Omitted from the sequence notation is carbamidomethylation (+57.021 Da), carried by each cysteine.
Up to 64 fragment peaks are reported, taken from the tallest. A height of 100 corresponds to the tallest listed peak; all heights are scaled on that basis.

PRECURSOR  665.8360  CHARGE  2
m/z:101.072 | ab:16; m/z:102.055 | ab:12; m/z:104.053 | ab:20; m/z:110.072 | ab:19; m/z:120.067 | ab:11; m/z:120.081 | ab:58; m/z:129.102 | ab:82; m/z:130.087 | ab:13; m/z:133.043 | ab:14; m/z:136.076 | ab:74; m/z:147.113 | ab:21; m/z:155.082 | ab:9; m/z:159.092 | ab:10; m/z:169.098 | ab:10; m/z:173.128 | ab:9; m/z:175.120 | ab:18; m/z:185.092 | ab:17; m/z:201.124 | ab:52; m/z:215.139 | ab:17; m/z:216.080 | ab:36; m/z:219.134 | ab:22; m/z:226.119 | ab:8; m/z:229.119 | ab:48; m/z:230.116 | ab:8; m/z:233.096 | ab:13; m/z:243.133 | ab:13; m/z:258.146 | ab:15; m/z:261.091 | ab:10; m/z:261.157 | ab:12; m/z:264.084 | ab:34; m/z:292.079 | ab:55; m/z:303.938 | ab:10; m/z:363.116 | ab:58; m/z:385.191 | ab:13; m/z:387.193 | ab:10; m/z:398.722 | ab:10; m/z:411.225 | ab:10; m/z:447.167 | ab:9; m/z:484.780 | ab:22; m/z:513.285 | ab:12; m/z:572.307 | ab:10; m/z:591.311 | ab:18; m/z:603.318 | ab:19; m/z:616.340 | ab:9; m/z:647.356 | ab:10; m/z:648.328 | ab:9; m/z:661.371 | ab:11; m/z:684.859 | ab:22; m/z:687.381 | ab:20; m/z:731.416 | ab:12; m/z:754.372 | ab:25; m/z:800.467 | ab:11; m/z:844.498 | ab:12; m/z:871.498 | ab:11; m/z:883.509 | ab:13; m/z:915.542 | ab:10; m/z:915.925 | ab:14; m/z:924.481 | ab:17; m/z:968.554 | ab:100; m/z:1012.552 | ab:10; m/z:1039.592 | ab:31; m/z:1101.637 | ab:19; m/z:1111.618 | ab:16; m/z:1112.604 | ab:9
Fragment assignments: 101.072 [Imm-Q] | 102.055 [Imm-E] | 104.053 [Imm-M] | 133.043 [a(1)] | 175.120 [y(1)] | 264.084 [a(2)] | 292.079 [b(2)] | 363.116 [b(3)] | 484.780 [y(9)++] | 616.340 [y(5)] | 687.381 [y(6)] | 800.467 [y(7)] | 871.498 [y(8)] | 968.554 [y(9)] | 1039.592 [y(10)]
Likeliest peptide: CMAPALAQEALR
ID confidence: near certain, 99%
Alternative assignments: nothing close
Mods: only the fixed ones
Calculated mass: 1329.6533 Da
Explained intensity: 32%
Backbone bonds with an ion: 7 of 11
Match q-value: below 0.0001
Protein: Tumor necrosis factor receptor type 1-associated DEATH domain protein (Tradd, Q3U0V2)
Location: 102-113
Organism: Mus musculus
Stretches of unproven order: C1-M2, Q8-L11

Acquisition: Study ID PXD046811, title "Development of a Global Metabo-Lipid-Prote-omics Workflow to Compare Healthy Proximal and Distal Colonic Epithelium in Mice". Sample species: Mus musculus. Conditions of this sample: genotype: wild type; health: healthy. Protease used: trypsin. Spectra were acquired by HCD fragmentation; the instrument was Q Exactive HF-X.